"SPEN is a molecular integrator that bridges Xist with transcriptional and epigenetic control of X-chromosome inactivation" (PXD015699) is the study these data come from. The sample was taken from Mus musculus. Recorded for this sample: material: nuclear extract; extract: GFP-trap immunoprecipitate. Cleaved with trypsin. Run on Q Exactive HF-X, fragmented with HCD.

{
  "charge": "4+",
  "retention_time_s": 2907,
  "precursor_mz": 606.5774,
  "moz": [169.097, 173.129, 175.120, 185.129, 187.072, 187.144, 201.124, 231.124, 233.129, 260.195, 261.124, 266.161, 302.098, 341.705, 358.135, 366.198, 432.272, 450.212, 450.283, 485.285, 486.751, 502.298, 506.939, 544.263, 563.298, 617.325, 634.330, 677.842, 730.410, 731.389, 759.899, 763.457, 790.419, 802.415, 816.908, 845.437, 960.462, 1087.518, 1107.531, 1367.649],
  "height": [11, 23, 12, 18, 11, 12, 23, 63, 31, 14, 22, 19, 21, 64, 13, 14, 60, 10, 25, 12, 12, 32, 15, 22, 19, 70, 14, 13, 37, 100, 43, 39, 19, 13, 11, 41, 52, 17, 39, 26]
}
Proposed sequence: KHGYEKPTPIQTQAIPAIMSGR (90%)
Mods: none | Intensity explained: 19% | From protein: Probable ATP-dependent RNA helicase DDX46 (Ddx46, Q569Z5) | Position in protein: 389-410 | Species: Mus musculus | Measured neutral mass: 2422.280 Da | Order not shown by the fragments: K1-H2, G3-A14, M19-G21
Assignments:
m/z 175.120: y1
m/z 266.161: b2
m/z 366.198: y7(2+)
m/z 450.212: y4
m/z 563.298: y5
m/z 634.330: y6
m/z 731.389: y7
m/z 790.419: b14(2+)